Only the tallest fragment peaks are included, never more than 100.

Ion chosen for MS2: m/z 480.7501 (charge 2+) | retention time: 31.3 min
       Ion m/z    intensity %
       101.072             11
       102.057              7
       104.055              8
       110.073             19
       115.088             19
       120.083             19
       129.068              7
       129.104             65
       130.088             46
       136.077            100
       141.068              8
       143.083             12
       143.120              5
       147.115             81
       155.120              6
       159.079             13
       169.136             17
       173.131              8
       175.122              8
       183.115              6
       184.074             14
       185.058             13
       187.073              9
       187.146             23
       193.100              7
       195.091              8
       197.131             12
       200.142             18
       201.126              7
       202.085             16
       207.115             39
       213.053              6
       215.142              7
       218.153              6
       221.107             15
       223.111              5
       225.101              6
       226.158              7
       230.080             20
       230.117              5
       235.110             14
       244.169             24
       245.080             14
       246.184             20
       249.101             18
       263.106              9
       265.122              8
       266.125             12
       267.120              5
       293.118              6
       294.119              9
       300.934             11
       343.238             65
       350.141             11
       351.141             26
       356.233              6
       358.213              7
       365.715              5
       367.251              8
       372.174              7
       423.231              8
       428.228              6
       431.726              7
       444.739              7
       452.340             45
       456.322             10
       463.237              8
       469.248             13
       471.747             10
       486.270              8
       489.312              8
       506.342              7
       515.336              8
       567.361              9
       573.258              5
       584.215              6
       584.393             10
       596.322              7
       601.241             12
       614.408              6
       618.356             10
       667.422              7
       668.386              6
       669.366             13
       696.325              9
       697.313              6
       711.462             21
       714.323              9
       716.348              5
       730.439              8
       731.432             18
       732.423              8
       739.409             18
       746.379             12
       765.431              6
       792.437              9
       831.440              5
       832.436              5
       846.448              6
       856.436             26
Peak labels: 147.115 = y1, 246.184 = y2, 343.238 = y3, 456.322 = y4, 846.448 = y7, 230.080 = b2, 129.104 = y1-18, 130.088 = y1-17, 567.361 = y5-17, 667.422 = y6-64, 213.053 = b2-17, 601.241 = b5-17, 202.085 = a2, 471.747 = precursor-18^2, 101.072 = immonium Q, 104.055 = immonium M
Interpretation: NDM[+15.9949]QLPVK
Match probability: 99%
Close rivals: none in contention
Chemical formula: C40H69N11O14S
Calculated monoisotopic mass: 959.4746 Da
Intensity explained: 28%
Bonds covered: 6 of 7
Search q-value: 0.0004
Neutral mass: 959.486 Da
Order taken from the database: M3-Q4

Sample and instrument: Recorded for this sample: material: bacterial cells; medium: meat simulation medium; time: exponential growth phase. Digestion of the proteins employed trypsin. Fragmentation: HCD; instrument: Q Exactive HF-X.